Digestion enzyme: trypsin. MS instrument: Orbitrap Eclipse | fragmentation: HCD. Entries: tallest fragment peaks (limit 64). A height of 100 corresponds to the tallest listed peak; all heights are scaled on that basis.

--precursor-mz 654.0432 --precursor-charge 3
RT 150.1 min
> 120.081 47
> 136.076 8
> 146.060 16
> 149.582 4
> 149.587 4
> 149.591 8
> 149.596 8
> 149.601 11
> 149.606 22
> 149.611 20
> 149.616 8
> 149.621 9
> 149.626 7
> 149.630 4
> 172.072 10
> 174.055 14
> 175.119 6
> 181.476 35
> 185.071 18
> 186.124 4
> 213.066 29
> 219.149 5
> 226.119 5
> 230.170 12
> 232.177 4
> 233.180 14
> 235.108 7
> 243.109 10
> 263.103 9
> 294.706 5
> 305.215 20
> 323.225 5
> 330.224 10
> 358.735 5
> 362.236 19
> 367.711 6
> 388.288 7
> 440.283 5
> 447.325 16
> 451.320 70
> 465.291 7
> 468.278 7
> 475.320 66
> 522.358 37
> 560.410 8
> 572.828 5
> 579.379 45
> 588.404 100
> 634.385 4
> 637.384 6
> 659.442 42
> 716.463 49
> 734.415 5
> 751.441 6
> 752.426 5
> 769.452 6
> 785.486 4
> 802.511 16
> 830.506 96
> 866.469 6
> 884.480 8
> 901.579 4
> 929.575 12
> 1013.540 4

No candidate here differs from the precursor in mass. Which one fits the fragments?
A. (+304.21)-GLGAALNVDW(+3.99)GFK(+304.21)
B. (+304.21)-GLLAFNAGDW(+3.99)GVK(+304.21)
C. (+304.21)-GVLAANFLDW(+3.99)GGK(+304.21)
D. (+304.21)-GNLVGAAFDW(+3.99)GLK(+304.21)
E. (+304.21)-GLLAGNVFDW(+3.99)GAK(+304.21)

Answer: E
Counting the matched b and y ions gives 3 for A, 5 for B, 4 for C, 3 for D and 12 for E.

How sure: probable, 90%
Labelled peaks: y1 at 451.320; y2 at 522.358; y3 at 579.379; y4 at 769.452; y5 at 884.480; b1 at 362.236; b2 at 475.320; b3 at 588.404; b4 at 659.442; b5 at 716.463; b6 at 830.506; b7 at 929.575; y4-H2O at 751.441; y4-NH3 at 752.426; y5-H2O at 866.469; y6-H2O at 1013.540; a2 at 447.325; a3 at 560.410; a6 at 802.511; a7 at 901.579; int. GN at 172.072; int. FD-CO at 235.108; int. AGN at 243.109; int. FD at 263.103; immonium F at 120.081; whole tag at 305.215